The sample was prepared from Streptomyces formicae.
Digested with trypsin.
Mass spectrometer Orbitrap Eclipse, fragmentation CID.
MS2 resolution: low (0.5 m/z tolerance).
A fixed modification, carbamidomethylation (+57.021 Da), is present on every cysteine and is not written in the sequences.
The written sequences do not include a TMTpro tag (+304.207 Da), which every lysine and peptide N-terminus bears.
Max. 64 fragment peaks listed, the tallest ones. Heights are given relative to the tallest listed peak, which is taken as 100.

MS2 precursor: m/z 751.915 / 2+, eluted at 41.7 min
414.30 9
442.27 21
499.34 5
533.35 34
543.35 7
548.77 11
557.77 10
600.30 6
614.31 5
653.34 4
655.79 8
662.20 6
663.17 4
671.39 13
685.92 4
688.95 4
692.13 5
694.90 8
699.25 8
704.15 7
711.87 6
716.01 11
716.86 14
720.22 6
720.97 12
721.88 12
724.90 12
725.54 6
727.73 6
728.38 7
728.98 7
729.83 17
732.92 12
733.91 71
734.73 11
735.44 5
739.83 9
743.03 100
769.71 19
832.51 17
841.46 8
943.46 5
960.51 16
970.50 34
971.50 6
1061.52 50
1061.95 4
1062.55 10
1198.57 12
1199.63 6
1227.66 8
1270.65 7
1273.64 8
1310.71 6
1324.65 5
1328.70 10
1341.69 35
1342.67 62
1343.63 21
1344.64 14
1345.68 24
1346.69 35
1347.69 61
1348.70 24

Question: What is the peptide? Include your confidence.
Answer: HTQGLESGITR (prob. 0.99)

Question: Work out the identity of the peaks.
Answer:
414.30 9 a1
442.27 21 b1
499.34 5 unassigned
533.35 34 y5
543.35 7 b2
548.77 11 unassigned
557.77 10 b8++
600.30 6 unassigned
614.31 5 unassigned
653.34 4 b3-H2O
655.79 8 unassigned
662.20 6 unassigned
663.17 4 unassigned
671.39 13 b3
685.92 4 unassigned
688.95 4 unassigned
692.13 5 unassigned
694.90 8 unassigned
699.25 8 unassigned
704.15 7 unassigned
711.87 6 unassigned
716.01 11 unassigned
716.86 14 unassigned
720.22 6 unassigned
720.97 12 unassigned
721.88 12 unassigned
724.90 12 unassigned
725.54 6 unassigned
727.73 6 unassigned
728.38 7 b4
728.98 7 unassigned
729.83 17 unassigned
732.92 12 unassigned
733.91 71 unassigned
734.73 11 unassigned
735.44 5 unassigned
739.83 9 unassigned
743.03 100 p-H2O++
769.71 19 unassigned
832.51 17 y8
841.46 8 b5
943.46 5 y9-NH3
960.51 16 y9
970.50 34 b6
971.50 6 b6 isotope
1061.52 50 y10
1061.95 4 unassigned
1062.55 10 unassigned
1198.57 12 unassigned
1199.63 6 unassigned
1227.66 8 b9
1270.65 7 unassigned
1273.64 8 unassigned
1310.71 6 b10-H2O
1324.65 5 unassigned
1328.70 10 b10
1341.69 35 unassigned
1342.67 62 unassigned
1343.63 21 unassigned
1344.64 14 unassigned
1345.68 24 unassigned
1346.69 35 unassigned
1347.69 61 unassigned
1348.70 24 unassigned

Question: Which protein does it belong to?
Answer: DUF1080 domain-containing protein (J4032_30575, A0ABY3WVA6), residues 518 to 528; the same sequence is also encoded elsewhere (other genes: 1).

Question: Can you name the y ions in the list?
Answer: y5, y8, y9 and y10.

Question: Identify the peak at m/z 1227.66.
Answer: The peak at m/z 1227.66 is b9: the first 9 residues (HTQGLESGI), charge 1+.